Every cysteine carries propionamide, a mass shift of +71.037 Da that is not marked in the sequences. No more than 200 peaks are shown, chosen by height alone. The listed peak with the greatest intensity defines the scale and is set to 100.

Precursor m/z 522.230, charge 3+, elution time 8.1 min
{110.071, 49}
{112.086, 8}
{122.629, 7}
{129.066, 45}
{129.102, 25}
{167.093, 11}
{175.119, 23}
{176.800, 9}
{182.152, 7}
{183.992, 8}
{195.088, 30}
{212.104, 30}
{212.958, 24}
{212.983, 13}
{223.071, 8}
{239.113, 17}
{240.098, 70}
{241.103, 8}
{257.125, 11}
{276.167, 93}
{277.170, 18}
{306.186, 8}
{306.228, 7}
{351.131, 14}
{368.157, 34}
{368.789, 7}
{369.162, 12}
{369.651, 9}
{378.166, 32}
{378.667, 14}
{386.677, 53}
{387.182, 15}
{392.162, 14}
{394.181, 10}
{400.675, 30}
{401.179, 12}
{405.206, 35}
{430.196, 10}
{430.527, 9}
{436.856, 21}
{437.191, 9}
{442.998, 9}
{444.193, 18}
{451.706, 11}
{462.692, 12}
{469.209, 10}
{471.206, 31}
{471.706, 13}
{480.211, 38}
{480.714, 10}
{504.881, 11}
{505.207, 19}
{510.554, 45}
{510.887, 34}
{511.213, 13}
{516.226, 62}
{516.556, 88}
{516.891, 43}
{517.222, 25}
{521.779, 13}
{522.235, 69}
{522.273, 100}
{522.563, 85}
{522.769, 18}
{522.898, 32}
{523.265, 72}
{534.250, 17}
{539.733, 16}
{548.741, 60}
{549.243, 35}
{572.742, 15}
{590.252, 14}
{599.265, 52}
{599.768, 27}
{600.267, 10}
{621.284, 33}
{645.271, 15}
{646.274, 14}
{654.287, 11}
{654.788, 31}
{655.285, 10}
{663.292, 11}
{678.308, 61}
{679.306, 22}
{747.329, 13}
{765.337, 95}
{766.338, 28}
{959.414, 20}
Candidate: [Gln->pyro-Glu]-QQQTHGHSGSEETR (prob. 0.99)
Modifications: cyclisation to pyroglutamate on the N-terminus
Monoisotopic mass: 1563.6662 Da
Share of listed intensity explained: 62%
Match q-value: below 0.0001
Neutral mass: 1563.668 Da
Residues the ladder does not order: Q1-Q2
Assigned peaks: 110.071 (H immonium) | 112.086 (R-17 immonium) | 167.093 (internal-HG-28) | 175.119 (y1) | 195.088 (internal-HG) | 212.104 (a2) | 223.071 (b2-17) | 239.113 (internal-TH) | 240.098 (b2) | 241.103 (b2 M+1) | 257.125 (internal-QQ) | 276.167 (y2) | 277.170 (y2 M+1) | 351.131 (b3-17) | 368.157 (b3) | 369.162 (b3 M+1) | 392.162 (b7-17(2+)) | 400.675 (b7(2+)) | 401.179 (b7(2+) M+1) | 405.206 (y3) | 444.193 (b8(2+)) | 451.706 (y8(2+)) | 469.209 (b4) | 471.206 (y9-18(2+)) | 471.706 (y9-18(2+) M+1) | 480.211 (y9(2+)) | 480.714 (y9(2+) M+1) | 516.226 (b10(2+)) | 516.556 (precursor-17(3+)) | 516.891 (precursor-17(3+) M+1) | 517.222 (precursor-17(3+) M+2) | 534.250 (y4) | 539.733 (y10-18(2+)) | 548.741 (y10(2+)) | 549.243 (y10(2+) M+1) | 590.252 (y11-18(2+)) | 599.265 (y11(2+)) | 599.768 (y11(2+) M+1) | 600.267 (y11(2+) M+2) | 621.284 (y5) | 645.271 (b12(2+)) | 654.287 (y12-18(2+)) | 654.788 (y12-17(2+)) | 655.285 (y12-17(2+) M+1) | 663.292 (b6) | 678.308 (y6) | 679.306 (y6 M+1) | 747.329 (y7-18) | 765.337 (y7) | 766.338 (y7 M+1) | 959.414 (y9)

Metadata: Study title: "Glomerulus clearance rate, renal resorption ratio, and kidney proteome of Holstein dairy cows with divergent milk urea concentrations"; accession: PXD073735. The sample is from Bos taurus. Conditions of this sample: strain: German Holstein; material: kidney cortex and medulla; medium: total mixed ration, 15% crude protein. The peptides result from digestion with trypsin. Measurements were performed with Q Exactive HF as the instrument.